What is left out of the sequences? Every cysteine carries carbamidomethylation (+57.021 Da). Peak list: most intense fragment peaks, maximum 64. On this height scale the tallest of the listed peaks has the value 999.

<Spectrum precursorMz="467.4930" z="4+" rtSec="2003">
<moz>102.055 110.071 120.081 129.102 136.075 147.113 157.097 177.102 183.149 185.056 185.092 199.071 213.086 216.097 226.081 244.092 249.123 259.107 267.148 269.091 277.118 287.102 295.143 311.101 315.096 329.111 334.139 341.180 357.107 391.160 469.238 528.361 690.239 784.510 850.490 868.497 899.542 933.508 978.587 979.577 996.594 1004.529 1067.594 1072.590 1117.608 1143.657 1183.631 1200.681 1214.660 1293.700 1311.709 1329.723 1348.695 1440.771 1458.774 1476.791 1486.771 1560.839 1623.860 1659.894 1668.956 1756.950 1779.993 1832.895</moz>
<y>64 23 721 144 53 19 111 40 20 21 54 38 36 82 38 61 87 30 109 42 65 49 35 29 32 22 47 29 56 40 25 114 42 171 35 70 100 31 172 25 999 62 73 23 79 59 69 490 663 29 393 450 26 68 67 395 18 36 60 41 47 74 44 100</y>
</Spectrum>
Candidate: NEFFEGFPDKQPRKK - 99%
Mods: none; Formula: C86H127N23O24; Mass error: +0.2 ppm; Intensity explained: 70%; Backbone bonds with an ion: 10 of 14; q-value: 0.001; Source protein: Protein S100-A4 (S100A4, P26447); Protein positions: 87-101; Organism: Homo sapiens; Observed mass: 1865.943 Da; Residues whose order the peaks leave open: N1-E2, K10-Q11, P12-K14
Labelled peaks: {"y8": 996.59, "Imm-F": 120.08, "y10": 1200.68, "y11": 1329.72, "y12": 1476.79, "y11-H2O": 1311.71, "y8-H2O": 978.59, "y6": 784.51, "y1-H2O": 129.10, "y4": 528.36, "int(FF-CO)": 267.15, "y7": 899.54, "int(EF-CO)": 249.12, "a2": 216.10, "y12-H2O": 1458.77, "int(EF)": 277.12, "Imm-E": 102.06, "b2": 244.09, "y13": 1623.86, "y9": 1143.66, "int(PD-CO)": 185.09, "int(FEG)": 334.14, "b3": 391.16, "b2-H2O": 226.08, "int(PD)": 213.09, "int(FF)": 295.14, "int(EF-H2O)": 259.11, "int(PDK)": 341.18, "int(PDKQ)": 469.24, "y1": 147.11}

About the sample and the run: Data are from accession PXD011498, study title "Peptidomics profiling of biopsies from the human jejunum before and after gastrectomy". Source species: Homo sapiens. Sample details: material: jejunum biopsy tissue; extract: peptides, guanidine HCl homogenate, acetonitrile precipitation, HLB solid phase extraction, reduced and alkylated. Enzyme field: none; sample not digested. Analysis was carried out on Q Exactive.